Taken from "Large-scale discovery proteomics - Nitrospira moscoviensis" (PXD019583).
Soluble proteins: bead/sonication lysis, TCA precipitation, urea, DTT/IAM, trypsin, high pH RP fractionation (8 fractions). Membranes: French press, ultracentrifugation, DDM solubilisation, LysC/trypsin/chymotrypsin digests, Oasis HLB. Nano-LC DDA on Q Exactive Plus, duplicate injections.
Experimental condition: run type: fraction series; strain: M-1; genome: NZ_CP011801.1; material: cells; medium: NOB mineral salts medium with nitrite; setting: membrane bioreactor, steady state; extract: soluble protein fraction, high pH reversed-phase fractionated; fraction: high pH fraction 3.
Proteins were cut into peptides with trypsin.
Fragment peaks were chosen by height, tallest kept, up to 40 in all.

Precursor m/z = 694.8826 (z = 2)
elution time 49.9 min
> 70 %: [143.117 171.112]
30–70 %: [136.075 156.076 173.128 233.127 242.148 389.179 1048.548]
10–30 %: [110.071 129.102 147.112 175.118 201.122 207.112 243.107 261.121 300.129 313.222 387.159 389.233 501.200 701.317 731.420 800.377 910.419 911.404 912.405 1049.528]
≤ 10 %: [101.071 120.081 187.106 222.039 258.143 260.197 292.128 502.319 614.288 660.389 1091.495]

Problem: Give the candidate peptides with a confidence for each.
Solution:
#1 AVAVSTEASAIELK | 99%

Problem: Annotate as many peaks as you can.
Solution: 147.112 -> y1+; 260.197 -> y2+; 389.233 -> y3+; 502.319 -> y4+; 660.389 -> y6+; 731.420 -> y7+; 1048.548 -> y10+; 171.112 -> b2+; 242.148 -> b3+; 129.102 -> y1-H2O+; 143.117 -> a2+; 258.143 -> int. AVS

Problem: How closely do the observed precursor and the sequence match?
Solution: Error -3.8 ppm vs. calculated m/z 694.8852.